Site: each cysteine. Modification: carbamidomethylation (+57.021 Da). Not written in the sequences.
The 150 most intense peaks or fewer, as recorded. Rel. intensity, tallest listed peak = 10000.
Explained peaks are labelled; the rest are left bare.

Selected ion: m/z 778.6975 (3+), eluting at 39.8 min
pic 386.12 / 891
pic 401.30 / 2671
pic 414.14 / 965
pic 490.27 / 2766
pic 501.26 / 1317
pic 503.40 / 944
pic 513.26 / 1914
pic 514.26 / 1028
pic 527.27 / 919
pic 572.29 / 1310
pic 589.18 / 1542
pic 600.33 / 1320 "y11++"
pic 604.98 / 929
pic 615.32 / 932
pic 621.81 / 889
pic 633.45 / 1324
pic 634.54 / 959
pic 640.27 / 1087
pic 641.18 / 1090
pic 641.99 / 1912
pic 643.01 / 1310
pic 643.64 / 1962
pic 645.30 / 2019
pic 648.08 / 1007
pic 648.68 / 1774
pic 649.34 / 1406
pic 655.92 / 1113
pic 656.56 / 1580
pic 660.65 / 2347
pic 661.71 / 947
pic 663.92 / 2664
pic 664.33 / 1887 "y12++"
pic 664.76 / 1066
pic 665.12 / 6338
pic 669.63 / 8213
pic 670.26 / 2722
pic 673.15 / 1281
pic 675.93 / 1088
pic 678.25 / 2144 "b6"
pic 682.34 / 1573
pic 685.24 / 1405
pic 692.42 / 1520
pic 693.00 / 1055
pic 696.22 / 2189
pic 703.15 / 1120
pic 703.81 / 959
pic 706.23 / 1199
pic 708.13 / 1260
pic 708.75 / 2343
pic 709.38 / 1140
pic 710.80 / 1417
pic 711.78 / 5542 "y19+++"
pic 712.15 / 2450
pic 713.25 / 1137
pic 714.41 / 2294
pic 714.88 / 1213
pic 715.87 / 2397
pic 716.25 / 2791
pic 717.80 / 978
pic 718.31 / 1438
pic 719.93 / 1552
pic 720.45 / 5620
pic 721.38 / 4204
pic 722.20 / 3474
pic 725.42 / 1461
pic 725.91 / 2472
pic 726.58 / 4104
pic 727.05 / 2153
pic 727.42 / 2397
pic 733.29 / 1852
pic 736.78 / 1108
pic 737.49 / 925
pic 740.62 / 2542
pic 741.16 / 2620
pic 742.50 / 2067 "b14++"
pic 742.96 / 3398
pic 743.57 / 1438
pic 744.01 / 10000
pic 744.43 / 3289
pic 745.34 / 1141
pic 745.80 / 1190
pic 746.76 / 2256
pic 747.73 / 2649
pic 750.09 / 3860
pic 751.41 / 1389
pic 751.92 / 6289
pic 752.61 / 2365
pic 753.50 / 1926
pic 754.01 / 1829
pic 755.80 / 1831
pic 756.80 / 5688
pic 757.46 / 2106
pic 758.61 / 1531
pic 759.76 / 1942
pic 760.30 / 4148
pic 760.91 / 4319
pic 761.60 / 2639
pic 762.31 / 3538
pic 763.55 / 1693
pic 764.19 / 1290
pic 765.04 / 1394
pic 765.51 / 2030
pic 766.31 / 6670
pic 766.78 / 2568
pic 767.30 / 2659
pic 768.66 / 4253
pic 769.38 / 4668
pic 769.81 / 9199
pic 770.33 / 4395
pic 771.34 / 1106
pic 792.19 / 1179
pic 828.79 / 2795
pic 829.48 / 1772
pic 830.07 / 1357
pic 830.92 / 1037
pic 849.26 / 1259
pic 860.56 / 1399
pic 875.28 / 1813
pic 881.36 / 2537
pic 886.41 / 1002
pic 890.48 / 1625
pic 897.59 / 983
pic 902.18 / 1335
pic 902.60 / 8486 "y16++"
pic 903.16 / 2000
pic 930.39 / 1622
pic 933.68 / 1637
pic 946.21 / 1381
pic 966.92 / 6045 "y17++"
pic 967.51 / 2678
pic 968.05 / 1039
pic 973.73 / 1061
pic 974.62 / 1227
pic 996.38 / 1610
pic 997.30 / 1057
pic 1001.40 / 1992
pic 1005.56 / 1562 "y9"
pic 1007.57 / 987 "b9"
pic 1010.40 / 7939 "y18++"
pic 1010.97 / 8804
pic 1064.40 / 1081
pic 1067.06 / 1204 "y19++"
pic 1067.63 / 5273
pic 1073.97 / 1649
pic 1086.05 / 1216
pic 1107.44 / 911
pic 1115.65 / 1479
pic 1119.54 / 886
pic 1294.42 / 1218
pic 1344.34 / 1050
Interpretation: SNLSEFDDVQGHPGFDKQGTR
Certainty: confident, 99%
Mass error: +1.5 ppm | Explained intensity: 11% | Bond coverage: 9 of 20 | Precursor neutral mass: 2333.071 Da | Residues the ladder does not order: S1-N2, D7-V9, G11-H12, P13-G14, F15-R21

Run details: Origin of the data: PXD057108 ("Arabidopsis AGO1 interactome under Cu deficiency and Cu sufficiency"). The sample is from Arabidopsis thaliana. Recorded for this sample: strain: Col-0; material: seedlings; time: 12 days growth; extract: Strep-Tactin affinity purification of TST-AGO1 complexes. The digesting enzyme was trypsin. Measured on Orbitrap Fusion (CID). Fragment masses are of low resolution, good to about 0.5 m/z.